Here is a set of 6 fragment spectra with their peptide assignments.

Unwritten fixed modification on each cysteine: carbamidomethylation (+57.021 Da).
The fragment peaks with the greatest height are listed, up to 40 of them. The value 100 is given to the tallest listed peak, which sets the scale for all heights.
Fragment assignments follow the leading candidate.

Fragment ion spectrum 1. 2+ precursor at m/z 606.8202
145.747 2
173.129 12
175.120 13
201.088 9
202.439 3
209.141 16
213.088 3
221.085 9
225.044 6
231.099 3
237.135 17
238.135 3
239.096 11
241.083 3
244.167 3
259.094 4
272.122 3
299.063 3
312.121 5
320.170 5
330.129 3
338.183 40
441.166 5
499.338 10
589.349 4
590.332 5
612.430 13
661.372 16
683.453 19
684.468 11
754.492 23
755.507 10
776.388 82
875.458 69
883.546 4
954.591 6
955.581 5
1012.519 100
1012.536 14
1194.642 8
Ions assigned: a2 = 173.129, y1 = 175.120, VH-CO internal = 209.141, VH internal = 237.135, b3-H2O = 320.170, b3 = 338.183, y6 = 661.372, y7 = 776.388, y8 = 875.458, y9 = 1012.519
Top candidate: TVHVDTSAVQR 99%

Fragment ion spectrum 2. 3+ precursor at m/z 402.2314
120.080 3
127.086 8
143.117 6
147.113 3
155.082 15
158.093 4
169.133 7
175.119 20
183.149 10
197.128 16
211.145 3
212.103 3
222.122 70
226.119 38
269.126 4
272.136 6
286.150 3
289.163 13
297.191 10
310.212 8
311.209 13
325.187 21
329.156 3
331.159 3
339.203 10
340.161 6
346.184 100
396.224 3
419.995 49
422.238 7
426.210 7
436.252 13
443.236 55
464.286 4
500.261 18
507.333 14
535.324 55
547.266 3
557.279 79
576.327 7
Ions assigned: PG-CO internal = 127.086, PG internal = 155.082, y1-NH3 = 158.093, a2 = 169.133, y1 = 175.119, PI-CO internal = 183.149, b2 = 197.128, PI internal = 211.145, GGP internal = 212.103, y5 2+ = 222.122, PGA internal = 226.119, GGPG internal = 269.126, y3-NH3 = 272.136, y3 = 289.163, b3 = 310.212, IGGP internal = 325.187, y4-NH3 = 329.156, IPGA internal = 339.203, y4 = 346.184, prec-H2O 3+ = 396.224, y5-NH3 = 426.210, PIPGA internal = 436.252, y5 = 443.236, b5 = 464.286, y6 = 500.261, a6 = 507.333, b6 = 535.324, y7 = 557.279
Top candidate: VPIPGAIGGPGGGR 99%

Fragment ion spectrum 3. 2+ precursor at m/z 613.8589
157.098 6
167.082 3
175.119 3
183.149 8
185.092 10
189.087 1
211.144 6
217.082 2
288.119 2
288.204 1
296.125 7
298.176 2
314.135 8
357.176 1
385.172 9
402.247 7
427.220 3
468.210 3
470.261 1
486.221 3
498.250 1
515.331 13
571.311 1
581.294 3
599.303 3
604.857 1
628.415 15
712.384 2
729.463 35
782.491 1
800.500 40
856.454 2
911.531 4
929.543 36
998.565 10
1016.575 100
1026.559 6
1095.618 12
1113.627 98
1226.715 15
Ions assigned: PS-CO internal = 157.098, PS-H2O internal = 167.082, y1 = 175.119, a2 = 183.149, PS internal = 185.092, SE-CO internal = 189.087, b2 = 211.144, SE internal = 217.082, SEA internal = 288.119, y2 = 288.204, PSE-H2O internal = 296.125, b3 = 298.176, PSE internal = 314.135, PSEA internal = 385.172, y3 = 402.247, b4 = 427.220, PSEAT internal = 486.221, y4 = 515.331, a6 = 571.311, b6-H2O = 581.294, b6 = 599.303, prec-H2O 2+ = 604.857, y5 = 628.415, b7 = 712.384, y6 = 729.463, y7-H2O = 782.491, y7 = 800.500, y8-H2O = 911.531, y8 = 929.543, y9-H2O = 998.565, y9 = 1016.575, y10-H2O = 1095.618, y10 = 1113.627, prec = 1226.715
Top candidate: IPSEATLINIR 99%

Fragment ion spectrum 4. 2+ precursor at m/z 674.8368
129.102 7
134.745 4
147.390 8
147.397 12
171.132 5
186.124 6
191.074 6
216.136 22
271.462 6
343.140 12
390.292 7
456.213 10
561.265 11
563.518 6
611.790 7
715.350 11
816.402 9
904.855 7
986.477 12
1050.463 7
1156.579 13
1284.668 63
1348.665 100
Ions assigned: b2 = 186.124, y5 = 715.350, y6 = 816.402, y8 = 1050.463, y10-CH4SO = 1156.579, prec = 1348.665
Top candidate: KGISM(ox)TPEQWR 90%

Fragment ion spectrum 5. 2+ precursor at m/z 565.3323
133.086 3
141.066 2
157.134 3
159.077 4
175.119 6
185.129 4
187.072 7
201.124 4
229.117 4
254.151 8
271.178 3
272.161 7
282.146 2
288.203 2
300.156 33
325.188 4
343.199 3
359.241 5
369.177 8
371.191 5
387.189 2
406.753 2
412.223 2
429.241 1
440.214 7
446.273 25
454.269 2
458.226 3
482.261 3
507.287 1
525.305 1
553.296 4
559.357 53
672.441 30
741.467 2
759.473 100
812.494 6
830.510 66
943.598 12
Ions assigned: LA-CO internal = 157.134, a2 = 159.077, y1 = 175.119, LA internal = 185.129, b2 = 187.072, SI internal = 201.124, DL internal = 229.117, y2-NH3 = 271.178, a3 = 272.161, b3-H2O = 282.146, y2 = 288.203, b3 = 300.156, a4 = 343.199, y3 = 359.241, b4 = 371.191, DLAS internal = 387.189, y8-H2O 2+ = 406.753, y4-NH3 = 429.241, b5-H2O = 440.214, y4 = 446.273, b5 = 458.226, b6-H2O = 553.296, y5 = 559.357, y6 = 672.441, y7-H2O = 741.467, y7 = 759.473, y8-H2O = 812.494, y8 = 830.510, y9 = 943.598
Top candidate: ADLASIISALR 99%

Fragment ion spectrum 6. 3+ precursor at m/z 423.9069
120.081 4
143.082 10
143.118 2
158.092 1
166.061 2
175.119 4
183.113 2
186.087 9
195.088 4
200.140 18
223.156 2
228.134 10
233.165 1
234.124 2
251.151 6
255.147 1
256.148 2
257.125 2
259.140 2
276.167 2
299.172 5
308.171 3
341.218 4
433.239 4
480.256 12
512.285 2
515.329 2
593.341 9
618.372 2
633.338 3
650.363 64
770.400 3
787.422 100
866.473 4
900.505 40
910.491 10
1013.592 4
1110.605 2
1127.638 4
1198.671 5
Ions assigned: imm F = 120.081, b2 = 143.082, y1-NH3 = 158.092, y1 = 175.119, AN internal = 186.087, HG internal = 195.088, NI-CO internal = 200.140, LH-CO internal = 223.156, NI internal = 228.134, LH internal = 251.151, b3 = 257.125, y2-NH3 = 259.140, y2 = 276.167, ANI internal = 299.172, LHG internal = 308.171, NIL internal = 341.218, y4 = 480.256, y5 = 593.341, y6-NH3 = 633.338, y6 = 650.363, y7-NH3 = 770.400, y7 = 787.422, y8 = 900.505, y9 = 1013.592, y10-NH3 = 1110.605, y10 = 1127.638, y11 = 1198.671
Top candidate: AANILHGLGFTR 99%

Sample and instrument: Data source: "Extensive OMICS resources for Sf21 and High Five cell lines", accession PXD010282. Species listed for the study: Spodoptera frugiperda and Trichoplusia ni. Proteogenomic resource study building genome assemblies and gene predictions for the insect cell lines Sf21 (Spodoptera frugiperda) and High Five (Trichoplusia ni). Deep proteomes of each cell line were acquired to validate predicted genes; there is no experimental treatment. The protease here was trypsin. Where isotope peaks gave a fragment's charge, it was converted to its singly charged m/z.